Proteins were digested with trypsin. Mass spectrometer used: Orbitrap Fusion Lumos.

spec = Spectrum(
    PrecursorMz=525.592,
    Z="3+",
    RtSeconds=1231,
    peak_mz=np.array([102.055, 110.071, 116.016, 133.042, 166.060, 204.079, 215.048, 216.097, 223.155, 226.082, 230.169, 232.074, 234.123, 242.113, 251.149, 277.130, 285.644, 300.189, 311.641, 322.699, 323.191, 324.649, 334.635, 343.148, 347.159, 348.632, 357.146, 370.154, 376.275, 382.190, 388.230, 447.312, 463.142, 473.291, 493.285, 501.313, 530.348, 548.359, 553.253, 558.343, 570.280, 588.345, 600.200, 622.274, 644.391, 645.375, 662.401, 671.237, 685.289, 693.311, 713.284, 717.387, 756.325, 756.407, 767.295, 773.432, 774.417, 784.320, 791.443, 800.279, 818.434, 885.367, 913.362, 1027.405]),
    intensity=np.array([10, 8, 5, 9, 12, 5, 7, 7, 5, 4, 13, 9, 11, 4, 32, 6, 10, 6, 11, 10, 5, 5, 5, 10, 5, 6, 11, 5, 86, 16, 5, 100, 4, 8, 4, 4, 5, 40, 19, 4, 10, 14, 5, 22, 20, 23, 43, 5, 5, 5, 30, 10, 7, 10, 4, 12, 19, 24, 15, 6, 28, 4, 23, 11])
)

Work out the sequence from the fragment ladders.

Since the precursor at m/z 525.592 has charge 3+, its neutral mass is 1573.754 Da.

The y ladder begins at 19.018 (water plus a proton) and is read from the C-terminus:
y1 376.275: +357.257 = K(+229.16)
y2 447.312: +71.037 = A
y3 548.359: +101.047 = T
y4 662.401: +114.042 = N
y5 791.443: +129.042 = E
Subtract the last y ion from the whole peptide (MH+): 783.32 = unidentified residues

The b series goes from the N-terminus, and its starting value is a proton (1.007):
b2 251.149: +250.142 = possibly H + L/I
b3 382.190: +131.041 = M
b5 553.253: +171.063 = possibly G + N
b6 713.284: +160.031 = C(+57.02)
b7 784.320: +71.036 = A
b8 913.362: +129.042 = E
b9 1027.405: +114.043 = N
End of the b ladder to MH+ - H2O: 529.35 = unidentified residues

These singly charged ions give only part of the sequence: [250.142]M[171.063]C[Carbamidomethyl]AENTAK[TMT6plex].

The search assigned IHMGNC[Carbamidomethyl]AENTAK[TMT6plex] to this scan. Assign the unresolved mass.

250.142 Da is IH, whose residues add up to 250.143.
171.063 Da is GN, whose residues add up to 171.064.
Calculated mass 1573.754 Da; observed 1573.754 Da.

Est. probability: 99%
Marked peaks: imm E (102.055), imm H (110.071), imm C(cam) (133.042), C[Carbamidomethyl]A-CO internal (204.079), NT internal (216.097), a2 (223.155), whole tag (230.169), C[Carbamidomethyl]A internal (232.074), b2 (251.149), b5^2 (277.130), y4-H2O^2 (322.699), y4-NH3^2 (323.191), b6-NH3^2 (348.632), b6^2 (357.146), y1 (376.275), b3 (382.190), y2 (447.312), MGNC[Carbamidomethyl] internal (463.142), y3-H2O (530.348), y3 (548.359), b5 (553.253), y4-H2O (644.391), y4-NH3 (645.375), y4 (662.401), a6 (685.289), b6 (713.284), a7 (756.325), b7-NH3 (767.295), y5-H2O (773.432), y5-NH3 (774.417), b7 (784.320), y5 (791.443), a8 (885.367), b8 (913.362), b9 (1027.405)